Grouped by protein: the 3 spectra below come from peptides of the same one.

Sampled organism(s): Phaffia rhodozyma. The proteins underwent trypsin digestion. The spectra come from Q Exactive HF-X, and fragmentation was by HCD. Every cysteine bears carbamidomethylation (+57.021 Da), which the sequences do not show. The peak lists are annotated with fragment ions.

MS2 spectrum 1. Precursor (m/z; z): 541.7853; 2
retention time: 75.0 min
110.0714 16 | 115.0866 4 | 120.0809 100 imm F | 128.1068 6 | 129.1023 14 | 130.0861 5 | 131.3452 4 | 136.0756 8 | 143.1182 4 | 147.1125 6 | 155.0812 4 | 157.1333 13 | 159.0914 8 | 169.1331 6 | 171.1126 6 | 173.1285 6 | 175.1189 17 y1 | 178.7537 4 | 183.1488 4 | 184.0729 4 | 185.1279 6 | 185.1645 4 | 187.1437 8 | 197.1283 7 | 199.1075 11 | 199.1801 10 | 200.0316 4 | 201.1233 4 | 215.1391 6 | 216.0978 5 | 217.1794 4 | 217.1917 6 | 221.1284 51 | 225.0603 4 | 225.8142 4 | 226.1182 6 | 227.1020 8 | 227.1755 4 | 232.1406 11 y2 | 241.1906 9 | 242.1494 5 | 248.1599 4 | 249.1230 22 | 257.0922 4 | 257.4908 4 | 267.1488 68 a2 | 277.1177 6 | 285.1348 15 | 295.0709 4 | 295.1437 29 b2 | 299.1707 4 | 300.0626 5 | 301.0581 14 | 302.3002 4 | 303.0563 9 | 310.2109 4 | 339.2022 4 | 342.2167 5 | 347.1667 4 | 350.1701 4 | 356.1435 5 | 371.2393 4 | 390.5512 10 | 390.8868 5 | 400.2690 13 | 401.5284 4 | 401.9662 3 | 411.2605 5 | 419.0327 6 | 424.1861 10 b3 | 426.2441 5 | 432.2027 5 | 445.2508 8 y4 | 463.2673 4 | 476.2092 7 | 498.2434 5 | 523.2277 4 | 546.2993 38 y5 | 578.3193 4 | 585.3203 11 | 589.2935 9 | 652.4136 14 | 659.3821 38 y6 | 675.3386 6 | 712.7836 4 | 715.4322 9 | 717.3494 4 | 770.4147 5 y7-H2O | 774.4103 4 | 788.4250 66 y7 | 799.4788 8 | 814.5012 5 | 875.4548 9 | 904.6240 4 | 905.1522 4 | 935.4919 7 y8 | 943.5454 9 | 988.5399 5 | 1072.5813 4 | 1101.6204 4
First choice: FFEITNVGR
Estimated probability: 99%
Next best: n/a

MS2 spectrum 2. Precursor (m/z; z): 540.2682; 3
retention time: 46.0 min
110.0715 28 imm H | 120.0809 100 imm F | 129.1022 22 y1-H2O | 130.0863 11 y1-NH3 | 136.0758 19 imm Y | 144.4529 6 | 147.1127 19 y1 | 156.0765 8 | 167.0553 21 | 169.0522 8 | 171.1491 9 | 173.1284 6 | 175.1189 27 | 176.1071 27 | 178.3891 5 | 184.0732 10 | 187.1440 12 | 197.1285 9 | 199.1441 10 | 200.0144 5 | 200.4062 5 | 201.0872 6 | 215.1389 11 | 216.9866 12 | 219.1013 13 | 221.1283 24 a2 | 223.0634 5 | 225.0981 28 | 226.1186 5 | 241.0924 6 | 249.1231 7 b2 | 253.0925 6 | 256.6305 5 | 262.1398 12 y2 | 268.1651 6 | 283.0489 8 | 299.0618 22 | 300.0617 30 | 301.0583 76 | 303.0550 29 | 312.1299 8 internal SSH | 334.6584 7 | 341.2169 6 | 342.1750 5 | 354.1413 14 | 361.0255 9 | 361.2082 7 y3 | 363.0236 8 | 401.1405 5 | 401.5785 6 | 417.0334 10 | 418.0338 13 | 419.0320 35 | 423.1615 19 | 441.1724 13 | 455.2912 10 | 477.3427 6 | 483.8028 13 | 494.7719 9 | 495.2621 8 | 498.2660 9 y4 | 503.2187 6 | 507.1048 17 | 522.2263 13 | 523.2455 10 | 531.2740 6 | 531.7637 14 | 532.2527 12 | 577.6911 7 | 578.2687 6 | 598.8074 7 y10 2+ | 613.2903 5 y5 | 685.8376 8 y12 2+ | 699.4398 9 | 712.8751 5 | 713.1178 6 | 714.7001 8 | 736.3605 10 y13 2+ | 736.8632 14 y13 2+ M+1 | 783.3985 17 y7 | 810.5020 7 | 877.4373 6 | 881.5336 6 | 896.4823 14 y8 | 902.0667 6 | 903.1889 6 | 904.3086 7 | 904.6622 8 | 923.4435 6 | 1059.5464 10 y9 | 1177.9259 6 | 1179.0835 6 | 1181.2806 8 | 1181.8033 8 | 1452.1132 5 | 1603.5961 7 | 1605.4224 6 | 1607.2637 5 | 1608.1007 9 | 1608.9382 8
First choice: FTSSHYLGIDHVDK
Estimated probability: 99%
Next best: n/a

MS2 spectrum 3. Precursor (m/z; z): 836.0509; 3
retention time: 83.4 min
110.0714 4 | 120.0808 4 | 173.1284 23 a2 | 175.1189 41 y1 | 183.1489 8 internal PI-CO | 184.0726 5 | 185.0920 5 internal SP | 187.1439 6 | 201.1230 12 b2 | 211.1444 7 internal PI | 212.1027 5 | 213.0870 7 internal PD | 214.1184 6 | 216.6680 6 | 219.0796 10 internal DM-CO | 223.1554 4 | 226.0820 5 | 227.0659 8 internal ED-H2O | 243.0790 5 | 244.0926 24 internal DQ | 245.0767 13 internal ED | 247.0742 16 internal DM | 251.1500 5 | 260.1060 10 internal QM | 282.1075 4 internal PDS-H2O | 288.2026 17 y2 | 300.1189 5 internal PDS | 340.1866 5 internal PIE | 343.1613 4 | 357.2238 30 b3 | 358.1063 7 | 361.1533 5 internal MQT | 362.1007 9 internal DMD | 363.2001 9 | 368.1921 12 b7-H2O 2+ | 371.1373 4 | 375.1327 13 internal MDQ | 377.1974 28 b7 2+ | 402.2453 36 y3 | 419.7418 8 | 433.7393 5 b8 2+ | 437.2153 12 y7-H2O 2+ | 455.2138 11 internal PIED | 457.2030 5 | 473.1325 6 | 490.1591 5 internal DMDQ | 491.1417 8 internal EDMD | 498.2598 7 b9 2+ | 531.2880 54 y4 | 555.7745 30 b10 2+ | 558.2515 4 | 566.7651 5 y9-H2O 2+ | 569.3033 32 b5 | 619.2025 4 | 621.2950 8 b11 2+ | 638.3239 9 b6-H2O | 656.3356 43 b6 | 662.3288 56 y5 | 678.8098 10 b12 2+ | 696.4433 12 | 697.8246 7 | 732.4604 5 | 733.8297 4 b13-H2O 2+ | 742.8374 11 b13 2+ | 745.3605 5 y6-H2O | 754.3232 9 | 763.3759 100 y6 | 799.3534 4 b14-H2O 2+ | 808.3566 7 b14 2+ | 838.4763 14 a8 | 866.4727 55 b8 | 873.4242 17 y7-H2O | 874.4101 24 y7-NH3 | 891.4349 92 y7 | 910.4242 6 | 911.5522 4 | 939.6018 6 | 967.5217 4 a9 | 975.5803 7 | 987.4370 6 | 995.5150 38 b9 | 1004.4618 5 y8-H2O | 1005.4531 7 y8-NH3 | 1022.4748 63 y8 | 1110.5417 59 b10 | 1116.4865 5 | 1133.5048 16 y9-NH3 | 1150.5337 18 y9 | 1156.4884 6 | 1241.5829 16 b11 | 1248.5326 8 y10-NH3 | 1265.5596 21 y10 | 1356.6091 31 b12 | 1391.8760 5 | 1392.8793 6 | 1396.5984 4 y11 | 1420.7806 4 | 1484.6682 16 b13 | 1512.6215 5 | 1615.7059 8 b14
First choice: TVRPDSPIEDMDQMQTMENIR
Estimated probability: 99%
Next best: n/a

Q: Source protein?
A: ubiquitinyl hydrolase 1 (A0A0F7SHM3).

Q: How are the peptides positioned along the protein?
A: TVRPDSPIEDMDQMQTMENIR (644-664), FFEITNVGR (956-964), FTSSHYLGIDHVDK (1081-1094).

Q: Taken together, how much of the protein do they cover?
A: 4% (44 of 1110 residues).